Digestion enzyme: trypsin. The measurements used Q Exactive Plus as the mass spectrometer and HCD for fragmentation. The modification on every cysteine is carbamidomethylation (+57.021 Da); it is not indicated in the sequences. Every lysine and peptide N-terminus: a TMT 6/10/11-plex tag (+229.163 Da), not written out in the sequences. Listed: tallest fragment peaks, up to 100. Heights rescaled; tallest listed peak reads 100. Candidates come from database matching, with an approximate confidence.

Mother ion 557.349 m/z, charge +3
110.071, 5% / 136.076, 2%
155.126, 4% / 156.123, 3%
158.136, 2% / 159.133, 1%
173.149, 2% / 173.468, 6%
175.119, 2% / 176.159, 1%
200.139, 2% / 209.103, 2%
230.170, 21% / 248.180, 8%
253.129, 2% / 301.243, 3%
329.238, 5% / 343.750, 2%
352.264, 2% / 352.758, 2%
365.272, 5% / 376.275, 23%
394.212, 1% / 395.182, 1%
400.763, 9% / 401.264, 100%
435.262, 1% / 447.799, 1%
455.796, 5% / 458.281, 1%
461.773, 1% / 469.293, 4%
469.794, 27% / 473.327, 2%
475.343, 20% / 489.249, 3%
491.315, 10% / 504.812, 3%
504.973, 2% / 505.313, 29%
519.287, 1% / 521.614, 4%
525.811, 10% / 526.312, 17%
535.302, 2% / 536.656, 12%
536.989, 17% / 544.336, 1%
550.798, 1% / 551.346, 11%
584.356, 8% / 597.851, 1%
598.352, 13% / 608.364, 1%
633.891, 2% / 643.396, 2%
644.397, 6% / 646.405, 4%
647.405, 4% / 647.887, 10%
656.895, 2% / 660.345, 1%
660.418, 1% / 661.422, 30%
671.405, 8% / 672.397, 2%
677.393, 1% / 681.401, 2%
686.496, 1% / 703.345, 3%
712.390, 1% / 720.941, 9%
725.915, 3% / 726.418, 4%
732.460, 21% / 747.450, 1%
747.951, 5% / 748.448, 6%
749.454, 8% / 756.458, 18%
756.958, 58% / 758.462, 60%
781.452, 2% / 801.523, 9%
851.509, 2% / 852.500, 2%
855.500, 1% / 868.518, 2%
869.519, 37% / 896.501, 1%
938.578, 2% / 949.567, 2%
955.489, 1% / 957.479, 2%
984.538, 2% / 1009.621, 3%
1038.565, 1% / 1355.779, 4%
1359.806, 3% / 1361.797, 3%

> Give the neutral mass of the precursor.
It comes to 1669.025 Da, via (m/z − 1.00728) × 3.

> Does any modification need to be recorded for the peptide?
No, there is none to report.

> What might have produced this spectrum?
#1 VKDHAWVK - firm, 99%

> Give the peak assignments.
110.071 (imm H), 209.103 (internal HA), 230.170 (tag ion), 301.243 (a1), 329.238 (b1), 343.750 (b2²⁺), 376.275 (y1), 395.182 (internal HAW), 401.264 (b3²⁺), 435.262 (y5²⁺), 469.794 (b4²⁺), 475.343 (y2), 505.313 (b5²⁺), 551.346 (precursor-H2O³⁺), 598.352 (b6²⁺), 644.397 (y3-NH3), 647.887 (b7²⁺), 661.422 (y3), 671.405 (y7²⁺), 686.496 (b2), 732.460 (y4), 801.523 (b3), 869.519 (y5), 938.578 (b4), 984.538 (y6), 1009.621 (b5)

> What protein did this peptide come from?
Mannose-1-phosphate guanyltransferase (CTHT_0042260, G0SAH0, Chaetomium thermophilum), residues 301 to 308.

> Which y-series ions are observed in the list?
y1, y2, y3, y4, y5, y6 and y7.

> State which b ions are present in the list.
b1, b2, b3, b4, b5, b6 and b7.

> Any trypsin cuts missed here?
No cut occurred after K2, so the count is 1.